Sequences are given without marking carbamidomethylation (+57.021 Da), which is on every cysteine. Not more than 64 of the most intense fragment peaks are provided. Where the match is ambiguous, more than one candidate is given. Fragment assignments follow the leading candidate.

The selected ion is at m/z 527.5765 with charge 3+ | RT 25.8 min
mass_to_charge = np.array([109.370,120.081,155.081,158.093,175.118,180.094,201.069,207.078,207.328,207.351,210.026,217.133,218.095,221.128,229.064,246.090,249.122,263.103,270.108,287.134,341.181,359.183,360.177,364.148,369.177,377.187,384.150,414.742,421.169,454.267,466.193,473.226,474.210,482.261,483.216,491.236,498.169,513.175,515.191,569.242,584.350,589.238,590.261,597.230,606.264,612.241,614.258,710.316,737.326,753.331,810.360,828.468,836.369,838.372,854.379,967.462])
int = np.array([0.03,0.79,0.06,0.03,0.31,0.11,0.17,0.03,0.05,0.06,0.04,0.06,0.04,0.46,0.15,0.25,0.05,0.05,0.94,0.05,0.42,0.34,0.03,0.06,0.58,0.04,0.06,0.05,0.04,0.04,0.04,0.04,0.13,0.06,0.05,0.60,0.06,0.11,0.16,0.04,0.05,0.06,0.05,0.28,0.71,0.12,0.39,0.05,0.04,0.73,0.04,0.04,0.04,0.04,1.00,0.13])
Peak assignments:
120.08 imm(F)
155.08 PG internal
158.09 y1-NH3
175.12 y1
218.10 a2
221.13 TF-CO internal
229.06 b2-NH3
246.09 b2
249.12 TF internal
263.10 FD internal
270.11 PGD internal
359.18 y2-H2O
364.15 TFD internal
369.18 PGDV internal
384.15 NPGD internal
473.23 y3-H2O
474.21 y3-NH3
482.26 PGDVI internal
491.24 y3
498.17 b5-NH3
515.19 b5
589.24 y4-NH3
597.23 b6-NH3
606.26 y4
614.26 b6
710.32 b7-NH3
753.33 y5
836.37 y6-H2O
854.38 y6
967.46 y7
Interpretation: MNPGDVITFDNW(ox)R
Assignment confidence: moderate, 75%
Measured neutral mass: 1579.708 Da

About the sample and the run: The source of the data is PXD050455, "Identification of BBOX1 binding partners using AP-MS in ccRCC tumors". The sample is from Homo sapiens. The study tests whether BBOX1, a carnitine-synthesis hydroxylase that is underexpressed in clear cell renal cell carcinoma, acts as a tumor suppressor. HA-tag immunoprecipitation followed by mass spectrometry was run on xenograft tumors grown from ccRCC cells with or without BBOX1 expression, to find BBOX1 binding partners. The digestion used trypsin. Tandem mass spectra were obtained on Q Exactive HF by means of HCD fragmentation.